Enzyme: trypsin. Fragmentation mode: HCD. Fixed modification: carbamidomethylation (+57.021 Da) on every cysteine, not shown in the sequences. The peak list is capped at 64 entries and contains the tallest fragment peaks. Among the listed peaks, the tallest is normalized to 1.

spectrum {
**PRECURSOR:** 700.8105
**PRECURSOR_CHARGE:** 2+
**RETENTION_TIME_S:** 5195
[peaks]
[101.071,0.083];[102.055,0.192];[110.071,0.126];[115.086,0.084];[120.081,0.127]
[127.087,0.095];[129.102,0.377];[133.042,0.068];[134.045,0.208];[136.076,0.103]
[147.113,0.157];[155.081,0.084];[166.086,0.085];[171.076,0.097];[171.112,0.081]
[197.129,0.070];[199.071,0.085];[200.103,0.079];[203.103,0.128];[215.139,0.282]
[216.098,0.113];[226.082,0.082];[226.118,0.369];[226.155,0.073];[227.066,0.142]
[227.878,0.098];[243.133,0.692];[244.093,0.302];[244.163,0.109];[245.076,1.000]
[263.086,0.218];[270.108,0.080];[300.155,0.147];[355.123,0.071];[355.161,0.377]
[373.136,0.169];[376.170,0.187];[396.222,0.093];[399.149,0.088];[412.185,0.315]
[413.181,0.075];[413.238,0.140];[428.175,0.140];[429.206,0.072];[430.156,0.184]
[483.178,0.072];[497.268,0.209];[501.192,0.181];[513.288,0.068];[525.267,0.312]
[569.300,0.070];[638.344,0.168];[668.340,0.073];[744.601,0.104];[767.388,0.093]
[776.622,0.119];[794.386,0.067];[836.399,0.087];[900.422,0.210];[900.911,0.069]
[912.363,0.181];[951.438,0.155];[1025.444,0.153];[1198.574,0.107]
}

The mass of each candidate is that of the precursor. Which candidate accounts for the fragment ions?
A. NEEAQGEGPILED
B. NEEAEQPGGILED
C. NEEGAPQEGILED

Pick C, NEEGAPQEGILED. How many b and y ions match? 7 for A, 7 for B and 10 for C.

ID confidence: almost certain
Identified fragments:
101.07,immonium Q
102.06,immonium E
134.05,y1
216.10,a2
226.08,b2-H2O
226.12,GAP internal
227.07,b2-NH3
244.09,b2
245.08,y2-H2O
263.09,y2
300.16,EGI internal
355.12,b3-H2O
355.16,PQE internal
373.14,b3
376.17,y3
413.24,EGIL internal
430.16,b4
483.18,b5-H2O
501.19,b5
525.27,PQEGI internal
638.34,PQEGIL internal
900.42,y8
912.36,b9
1025.44,b10